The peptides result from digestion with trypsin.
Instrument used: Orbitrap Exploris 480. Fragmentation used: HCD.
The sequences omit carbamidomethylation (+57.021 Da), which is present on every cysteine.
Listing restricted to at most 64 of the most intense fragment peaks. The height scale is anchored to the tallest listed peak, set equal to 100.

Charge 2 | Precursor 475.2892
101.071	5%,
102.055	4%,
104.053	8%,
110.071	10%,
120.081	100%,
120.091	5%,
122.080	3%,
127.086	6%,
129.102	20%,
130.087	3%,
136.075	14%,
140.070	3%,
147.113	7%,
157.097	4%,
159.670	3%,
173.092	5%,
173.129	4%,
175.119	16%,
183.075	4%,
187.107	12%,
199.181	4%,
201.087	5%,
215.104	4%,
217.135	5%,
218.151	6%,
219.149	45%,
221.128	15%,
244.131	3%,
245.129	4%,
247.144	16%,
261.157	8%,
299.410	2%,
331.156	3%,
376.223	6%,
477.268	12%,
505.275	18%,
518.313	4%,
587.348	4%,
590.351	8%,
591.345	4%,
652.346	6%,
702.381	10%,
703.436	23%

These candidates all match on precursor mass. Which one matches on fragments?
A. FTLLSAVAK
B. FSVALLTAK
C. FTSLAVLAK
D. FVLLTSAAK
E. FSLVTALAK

Choice D (FVLLTSAAK). The counts of b and y ions that match are 2 for A, 2 for B, 2 for C, 7 for D and 2 for E.

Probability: 99%
What each peak is:
y1: 147.113
y2: 218.151
y4: 376.223
y5: 477.268
y6: 590.351
y7: 703.436
b2: 247.144
y1-H2O: 129.102
y1-NH3: 130.087
a2: 219.149
immonium F: 120.081